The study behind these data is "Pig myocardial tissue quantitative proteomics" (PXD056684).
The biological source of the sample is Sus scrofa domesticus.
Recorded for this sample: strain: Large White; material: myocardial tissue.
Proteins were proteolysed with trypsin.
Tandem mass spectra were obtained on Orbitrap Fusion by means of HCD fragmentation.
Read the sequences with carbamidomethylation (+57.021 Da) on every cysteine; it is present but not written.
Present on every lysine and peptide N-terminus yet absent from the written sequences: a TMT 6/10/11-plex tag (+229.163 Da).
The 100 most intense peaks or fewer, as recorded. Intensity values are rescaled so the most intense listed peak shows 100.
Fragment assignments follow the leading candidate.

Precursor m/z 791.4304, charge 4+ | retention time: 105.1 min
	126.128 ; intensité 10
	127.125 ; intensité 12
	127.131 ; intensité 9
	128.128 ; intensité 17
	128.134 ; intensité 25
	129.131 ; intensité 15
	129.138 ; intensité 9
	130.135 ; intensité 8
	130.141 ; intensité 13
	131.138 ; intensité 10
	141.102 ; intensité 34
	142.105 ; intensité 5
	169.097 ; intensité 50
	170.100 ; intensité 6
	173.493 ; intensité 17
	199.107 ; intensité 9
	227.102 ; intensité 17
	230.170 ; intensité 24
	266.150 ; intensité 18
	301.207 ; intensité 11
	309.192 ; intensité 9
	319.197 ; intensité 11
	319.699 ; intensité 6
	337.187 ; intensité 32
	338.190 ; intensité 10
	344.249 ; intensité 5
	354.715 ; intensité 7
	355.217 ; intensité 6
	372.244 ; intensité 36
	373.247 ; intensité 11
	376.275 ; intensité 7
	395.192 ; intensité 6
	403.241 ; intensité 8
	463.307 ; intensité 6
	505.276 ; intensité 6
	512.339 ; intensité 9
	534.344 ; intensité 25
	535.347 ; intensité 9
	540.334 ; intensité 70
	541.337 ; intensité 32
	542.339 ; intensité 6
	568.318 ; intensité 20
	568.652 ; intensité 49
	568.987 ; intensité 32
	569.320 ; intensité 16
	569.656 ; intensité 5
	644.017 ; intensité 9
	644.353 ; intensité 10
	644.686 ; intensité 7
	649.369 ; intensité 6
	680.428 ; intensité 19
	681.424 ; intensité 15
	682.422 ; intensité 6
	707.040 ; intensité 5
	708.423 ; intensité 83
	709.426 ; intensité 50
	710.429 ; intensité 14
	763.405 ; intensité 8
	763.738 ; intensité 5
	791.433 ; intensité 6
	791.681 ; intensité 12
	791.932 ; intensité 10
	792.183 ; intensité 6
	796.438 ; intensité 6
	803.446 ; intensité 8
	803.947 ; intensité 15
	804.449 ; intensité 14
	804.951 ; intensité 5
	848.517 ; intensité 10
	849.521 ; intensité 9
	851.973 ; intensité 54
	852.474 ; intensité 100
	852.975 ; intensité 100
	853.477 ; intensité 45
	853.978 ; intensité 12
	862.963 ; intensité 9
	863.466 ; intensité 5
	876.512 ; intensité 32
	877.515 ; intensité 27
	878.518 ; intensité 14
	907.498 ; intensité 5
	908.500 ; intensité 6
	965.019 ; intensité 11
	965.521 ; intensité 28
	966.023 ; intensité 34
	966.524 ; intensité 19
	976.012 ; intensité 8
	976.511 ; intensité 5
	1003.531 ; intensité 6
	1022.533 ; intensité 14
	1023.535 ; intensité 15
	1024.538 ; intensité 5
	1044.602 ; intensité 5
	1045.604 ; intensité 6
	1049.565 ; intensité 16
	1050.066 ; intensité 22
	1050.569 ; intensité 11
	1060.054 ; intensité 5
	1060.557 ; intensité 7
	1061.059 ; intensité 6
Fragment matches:
y1 376.275
y2 463.307
y3 534.344
y4 649.369
y5 796.438
y7 1022.533
y10^2+ 803.446
y11^2+ 851.973
y11^3+ 568.318
y13^2+ 976.012
y15^2+ 1060.054
y15^3+ 707.040
b1 301.207
b2 372.244
b4 540.334
b6 708.423
b8 876.512
b10 1044.602
a2 344.249
a4 512.339
a6 680.428
a8 848.517
prec^4+ 791.433
PAP internal 266.150
APAP internal 337.187
PAPAPA internal 505.276
cleaved tag 230.170
tag reporter 126.128
tag reporter 127.125
tag reporter 127.131
tag reporter 128.128
tag reporter 128.134
tag reporter 129.131
tag reporter 129.138
tag reporter 130.135
tag reporter 130.141
tag reporter 131.138
APAP internal isotope 338.190
b2 isotope 373.247
y3 isotope 535.347
b4 isotope 541.337
b4 2nd isotope 542.339
b6 isotope 709.426
b6 2nd isotope 710.429
prec^4+ isotope 791.681
prec^4+ 2nd isotope 791.932
prec^4+ 3rd isotope 792.183
y10^2+ isotope 803.947
y10^2+ 2nd isotope 804.449
y10^2+ 3rd isotope 804.951
a8 isotope 849.521
y11^2+ isotope 852.474
y11^2+ 2nd isotope 852.975
y11^2+ 3rd isotope 853.477
b8 isotope 877.515
b8 2nd isotope 878.518
y13^2+ isotope 976.511
y7 isotope 1023.535
y7 2nd isotope 1024.538
b10 isotope 1045.604
y15^2+ isotope 1060.557
y15^2+ 2nd isotope 1061.059
Match: AAPAPAPAPAPAPEPPKEPEFDASK plus a sodium ion in place of a proton (+21.982 Da), site not determined (90%)
Observed mass: 3161.692 Da